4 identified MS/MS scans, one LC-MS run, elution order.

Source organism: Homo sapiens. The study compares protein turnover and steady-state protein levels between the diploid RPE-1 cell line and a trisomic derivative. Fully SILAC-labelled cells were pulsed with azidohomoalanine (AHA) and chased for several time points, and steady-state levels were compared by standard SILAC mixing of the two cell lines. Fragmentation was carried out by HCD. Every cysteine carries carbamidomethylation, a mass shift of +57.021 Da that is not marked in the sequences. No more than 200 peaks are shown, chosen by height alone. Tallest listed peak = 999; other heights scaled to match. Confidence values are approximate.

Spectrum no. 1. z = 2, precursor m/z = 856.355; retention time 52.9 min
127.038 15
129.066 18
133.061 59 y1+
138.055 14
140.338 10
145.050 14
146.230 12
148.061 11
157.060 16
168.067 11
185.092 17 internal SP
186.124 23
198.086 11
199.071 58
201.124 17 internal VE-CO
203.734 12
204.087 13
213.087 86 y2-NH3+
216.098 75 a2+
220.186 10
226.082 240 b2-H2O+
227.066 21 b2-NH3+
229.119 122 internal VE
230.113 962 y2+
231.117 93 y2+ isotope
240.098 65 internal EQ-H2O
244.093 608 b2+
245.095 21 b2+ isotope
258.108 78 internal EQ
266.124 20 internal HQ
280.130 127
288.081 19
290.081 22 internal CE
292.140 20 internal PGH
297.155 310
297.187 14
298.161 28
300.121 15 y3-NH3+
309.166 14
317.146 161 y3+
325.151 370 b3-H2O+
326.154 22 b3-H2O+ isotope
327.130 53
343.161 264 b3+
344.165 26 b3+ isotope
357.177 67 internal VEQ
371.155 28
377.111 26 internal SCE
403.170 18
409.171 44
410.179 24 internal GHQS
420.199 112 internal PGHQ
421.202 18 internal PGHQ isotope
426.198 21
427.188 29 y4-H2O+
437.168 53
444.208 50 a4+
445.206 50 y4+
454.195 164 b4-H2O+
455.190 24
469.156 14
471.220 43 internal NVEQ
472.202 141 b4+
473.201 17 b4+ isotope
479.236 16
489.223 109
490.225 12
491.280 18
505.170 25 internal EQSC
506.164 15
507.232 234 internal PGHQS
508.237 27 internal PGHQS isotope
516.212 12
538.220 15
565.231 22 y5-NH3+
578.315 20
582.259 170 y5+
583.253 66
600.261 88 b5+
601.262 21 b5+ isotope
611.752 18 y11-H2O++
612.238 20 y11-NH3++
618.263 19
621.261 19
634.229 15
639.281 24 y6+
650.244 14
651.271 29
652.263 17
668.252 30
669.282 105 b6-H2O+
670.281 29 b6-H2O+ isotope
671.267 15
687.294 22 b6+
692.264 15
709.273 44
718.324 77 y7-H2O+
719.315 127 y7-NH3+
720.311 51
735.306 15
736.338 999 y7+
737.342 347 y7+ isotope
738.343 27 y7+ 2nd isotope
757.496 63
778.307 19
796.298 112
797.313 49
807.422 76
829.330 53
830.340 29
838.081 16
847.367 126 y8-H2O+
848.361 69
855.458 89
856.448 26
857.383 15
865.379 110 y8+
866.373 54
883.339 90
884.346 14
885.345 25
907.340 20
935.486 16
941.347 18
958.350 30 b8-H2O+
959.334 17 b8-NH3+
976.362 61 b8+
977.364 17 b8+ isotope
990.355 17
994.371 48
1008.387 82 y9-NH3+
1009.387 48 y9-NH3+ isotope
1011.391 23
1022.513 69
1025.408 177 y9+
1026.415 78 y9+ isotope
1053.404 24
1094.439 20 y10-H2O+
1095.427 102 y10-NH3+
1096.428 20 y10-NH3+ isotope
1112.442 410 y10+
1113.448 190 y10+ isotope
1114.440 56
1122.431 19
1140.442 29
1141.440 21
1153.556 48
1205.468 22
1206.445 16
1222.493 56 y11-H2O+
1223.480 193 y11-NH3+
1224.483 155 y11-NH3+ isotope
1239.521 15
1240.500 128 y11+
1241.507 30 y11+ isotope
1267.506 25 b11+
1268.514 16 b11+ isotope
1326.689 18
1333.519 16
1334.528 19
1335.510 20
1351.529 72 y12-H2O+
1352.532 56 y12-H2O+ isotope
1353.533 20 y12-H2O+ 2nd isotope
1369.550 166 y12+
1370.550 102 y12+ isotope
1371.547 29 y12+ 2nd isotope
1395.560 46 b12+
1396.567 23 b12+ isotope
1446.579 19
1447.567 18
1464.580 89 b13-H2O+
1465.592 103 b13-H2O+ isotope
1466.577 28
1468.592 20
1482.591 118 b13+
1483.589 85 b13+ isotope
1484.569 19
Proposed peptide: ENVEQSCEPGHQSPN
Chance of being right: 99%
Chemical formula: C67H102N22O29S
Cleavages seen: 13 of 14
Protein: Semaphorin-7A (SEMA7A, O75326)
Protein positions: 581-595

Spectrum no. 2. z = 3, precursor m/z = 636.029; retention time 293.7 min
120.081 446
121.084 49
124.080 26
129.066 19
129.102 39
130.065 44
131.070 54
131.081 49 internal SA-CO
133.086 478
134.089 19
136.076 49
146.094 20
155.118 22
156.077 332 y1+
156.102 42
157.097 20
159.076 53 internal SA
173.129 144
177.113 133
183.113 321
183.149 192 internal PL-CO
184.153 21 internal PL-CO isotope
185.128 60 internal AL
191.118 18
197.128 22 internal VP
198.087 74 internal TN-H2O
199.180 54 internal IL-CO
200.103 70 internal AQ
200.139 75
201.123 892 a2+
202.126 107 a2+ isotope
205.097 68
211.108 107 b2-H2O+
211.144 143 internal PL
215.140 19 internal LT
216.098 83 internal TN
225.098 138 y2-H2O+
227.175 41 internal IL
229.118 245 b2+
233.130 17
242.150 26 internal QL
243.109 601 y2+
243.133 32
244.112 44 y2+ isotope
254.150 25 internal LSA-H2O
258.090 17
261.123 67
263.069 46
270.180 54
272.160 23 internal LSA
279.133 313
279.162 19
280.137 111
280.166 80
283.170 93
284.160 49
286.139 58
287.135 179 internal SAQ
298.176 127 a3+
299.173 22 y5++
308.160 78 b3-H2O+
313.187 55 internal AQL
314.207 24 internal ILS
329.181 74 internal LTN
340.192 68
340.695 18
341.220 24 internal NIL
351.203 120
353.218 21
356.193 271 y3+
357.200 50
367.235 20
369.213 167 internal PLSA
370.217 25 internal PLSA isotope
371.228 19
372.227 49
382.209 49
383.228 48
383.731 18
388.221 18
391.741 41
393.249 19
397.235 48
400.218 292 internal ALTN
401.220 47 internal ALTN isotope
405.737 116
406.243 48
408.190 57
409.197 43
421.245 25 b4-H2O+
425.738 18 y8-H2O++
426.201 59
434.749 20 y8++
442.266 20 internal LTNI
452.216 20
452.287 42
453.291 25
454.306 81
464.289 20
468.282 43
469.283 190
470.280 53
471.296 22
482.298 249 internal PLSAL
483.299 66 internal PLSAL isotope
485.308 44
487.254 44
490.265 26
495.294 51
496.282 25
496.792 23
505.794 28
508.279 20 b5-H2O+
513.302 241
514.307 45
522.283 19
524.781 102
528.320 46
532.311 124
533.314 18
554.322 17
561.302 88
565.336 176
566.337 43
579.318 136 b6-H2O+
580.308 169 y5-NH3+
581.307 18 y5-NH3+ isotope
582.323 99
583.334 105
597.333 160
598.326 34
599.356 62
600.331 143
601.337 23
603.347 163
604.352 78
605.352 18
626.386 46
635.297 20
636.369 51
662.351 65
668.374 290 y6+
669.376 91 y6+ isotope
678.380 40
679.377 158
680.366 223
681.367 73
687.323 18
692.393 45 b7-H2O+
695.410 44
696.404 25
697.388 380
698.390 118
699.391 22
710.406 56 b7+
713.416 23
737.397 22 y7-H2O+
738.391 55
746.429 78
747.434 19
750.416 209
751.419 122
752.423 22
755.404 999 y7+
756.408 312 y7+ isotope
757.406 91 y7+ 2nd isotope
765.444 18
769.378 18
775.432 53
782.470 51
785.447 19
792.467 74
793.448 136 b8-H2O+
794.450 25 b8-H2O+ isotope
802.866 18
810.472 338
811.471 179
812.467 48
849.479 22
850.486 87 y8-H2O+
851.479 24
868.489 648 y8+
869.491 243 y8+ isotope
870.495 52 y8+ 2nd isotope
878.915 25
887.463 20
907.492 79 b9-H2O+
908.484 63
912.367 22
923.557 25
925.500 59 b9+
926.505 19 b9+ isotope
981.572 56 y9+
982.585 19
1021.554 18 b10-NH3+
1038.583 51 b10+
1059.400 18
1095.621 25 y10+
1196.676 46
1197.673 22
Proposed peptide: EVPLSALTNILSAQLISH
Chance of being right: 99%
Chemical formula: C85H144N22O27
Cleavages seen: 11 of 17
Protein: Plasminogen activator inhibitor 1 (SERPINE1, P05121)
Protein positions: 267-284

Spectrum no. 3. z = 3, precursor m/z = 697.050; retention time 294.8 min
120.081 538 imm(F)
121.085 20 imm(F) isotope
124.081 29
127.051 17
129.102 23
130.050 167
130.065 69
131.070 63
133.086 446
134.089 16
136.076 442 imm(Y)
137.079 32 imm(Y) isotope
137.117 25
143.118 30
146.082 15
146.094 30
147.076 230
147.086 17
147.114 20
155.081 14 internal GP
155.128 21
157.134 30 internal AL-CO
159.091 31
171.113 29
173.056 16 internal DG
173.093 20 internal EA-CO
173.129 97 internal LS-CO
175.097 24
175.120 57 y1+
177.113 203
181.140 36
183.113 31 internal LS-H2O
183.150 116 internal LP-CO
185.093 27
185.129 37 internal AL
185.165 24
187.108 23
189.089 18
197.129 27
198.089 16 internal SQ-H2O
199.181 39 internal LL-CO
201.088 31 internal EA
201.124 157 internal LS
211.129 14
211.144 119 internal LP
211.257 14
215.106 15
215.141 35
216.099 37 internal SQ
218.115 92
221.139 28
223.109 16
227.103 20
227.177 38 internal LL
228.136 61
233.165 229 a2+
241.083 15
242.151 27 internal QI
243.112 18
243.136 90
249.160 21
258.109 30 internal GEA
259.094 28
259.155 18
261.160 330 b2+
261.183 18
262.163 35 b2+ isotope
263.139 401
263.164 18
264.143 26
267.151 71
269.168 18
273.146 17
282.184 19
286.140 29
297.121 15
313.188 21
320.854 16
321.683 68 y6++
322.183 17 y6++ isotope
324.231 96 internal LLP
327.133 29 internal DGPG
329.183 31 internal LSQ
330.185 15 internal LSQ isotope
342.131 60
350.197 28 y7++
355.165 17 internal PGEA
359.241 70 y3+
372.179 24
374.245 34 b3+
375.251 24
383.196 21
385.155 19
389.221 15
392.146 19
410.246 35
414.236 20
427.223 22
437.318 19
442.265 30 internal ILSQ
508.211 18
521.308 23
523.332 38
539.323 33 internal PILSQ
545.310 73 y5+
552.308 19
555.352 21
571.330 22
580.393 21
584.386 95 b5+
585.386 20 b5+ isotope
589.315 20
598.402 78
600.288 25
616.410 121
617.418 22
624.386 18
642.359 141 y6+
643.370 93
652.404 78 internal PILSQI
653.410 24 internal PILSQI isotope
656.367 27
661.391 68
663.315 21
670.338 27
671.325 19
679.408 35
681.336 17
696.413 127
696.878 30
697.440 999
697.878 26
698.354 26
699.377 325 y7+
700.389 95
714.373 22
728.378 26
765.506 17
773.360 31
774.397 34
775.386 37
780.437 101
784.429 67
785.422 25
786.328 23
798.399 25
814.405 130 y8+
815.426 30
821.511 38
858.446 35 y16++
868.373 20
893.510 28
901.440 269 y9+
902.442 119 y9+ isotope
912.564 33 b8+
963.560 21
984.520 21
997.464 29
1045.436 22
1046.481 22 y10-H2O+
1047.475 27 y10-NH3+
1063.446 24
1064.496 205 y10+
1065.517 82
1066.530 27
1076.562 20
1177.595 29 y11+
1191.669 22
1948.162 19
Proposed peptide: FLLPILSQIYSDGPGEALR
Chance of being right: 99%
Chemical formula: C97H153N23O28
Cleavages seen: 12 of 18
Protein: ATP-dependent RNA helicase DDX3X (DDX3X, O00571)
Protein positions: 234-252

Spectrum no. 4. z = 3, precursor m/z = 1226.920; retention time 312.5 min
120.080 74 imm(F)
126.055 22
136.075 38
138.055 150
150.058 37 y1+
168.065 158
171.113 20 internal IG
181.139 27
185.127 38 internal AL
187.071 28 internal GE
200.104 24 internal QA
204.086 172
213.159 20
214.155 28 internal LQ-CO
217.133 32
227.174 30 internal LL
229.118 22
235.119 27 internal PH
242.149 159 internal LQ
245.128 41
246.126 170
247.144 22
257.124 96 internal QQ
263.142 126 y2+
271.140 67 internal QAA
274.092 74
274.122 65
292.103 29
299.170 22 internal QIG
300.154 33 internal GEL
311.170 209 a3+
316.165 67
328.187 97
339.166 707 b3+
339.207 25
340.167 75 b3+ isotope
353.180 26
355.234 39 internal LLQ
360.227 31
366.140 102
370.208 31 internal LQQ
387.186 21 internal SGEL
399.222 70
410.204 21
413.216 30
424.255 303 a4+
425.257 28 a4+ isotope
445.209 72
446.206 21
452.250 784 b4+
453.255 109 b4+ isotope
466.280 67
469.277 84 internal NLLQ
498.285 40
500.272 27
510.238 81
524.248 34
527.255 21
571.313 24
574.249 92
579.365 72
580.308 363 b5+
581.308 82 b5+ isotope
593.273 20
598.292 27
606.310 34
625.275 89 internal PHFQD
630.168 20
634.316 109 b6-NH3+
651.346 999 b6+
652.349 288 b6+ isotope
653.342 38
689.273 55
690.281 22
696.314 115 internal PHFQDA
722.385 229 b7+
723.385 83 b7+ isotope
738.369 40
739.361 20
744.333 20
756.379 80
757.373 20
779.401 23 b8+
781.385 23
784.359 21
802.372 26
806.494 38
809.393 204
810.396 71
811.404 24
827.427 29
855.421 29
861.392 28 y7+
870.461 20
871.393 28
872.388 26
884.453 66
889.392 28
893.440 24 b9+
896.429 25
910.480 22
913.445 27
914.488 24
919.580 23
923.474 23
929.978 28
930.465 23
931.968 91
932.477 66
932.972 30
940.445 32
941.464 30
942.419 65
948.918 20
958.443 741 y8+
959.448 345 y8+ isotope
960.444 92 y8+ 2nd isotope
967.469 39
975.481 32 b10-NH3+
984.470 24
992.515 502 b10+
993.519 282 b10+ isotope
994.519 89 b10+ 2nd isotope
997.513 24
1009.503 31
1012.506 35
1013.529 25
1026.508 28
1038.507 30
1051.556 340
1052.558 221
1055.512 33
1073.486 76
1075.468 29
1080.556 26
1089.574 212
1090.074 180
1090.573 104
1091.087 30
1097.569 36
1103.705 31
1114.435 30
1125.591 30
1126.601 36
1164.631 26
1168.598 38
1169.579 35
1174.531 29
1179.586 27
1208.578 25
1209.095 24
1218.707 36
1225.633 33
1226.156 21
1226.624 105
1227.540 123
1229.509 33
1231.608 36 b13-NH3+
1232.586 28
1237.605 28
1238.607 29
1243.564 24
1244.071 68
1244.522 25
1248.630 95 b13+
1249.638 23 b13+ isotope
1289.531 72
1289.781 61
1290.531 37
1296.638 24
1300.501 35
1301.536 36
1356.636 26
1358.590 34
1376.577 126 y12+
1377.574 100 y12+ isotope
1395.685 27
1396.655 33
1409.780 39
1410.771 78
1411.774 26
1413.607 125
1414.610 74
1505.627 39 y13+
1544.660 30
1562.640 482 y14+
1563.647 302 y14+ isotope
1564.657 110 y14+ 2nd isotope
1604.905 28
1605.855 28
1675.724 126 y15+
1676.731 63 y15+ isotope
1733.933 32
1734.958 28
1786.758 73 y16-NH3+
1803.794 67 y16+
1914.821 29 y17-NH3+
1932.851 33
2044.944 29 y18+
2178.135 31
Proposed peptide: [Gln->pyro-Glu]-QNLLQAAGNVGQASGELLQQIGESDTDPHFQDALM
Chance of being right: 99%
Chemical formula: C156H244N44O57S
Cleavages seen: 19 of 34
Protein: Talin-1 (TLN1, Q9Y490)
Protein positions: 635-669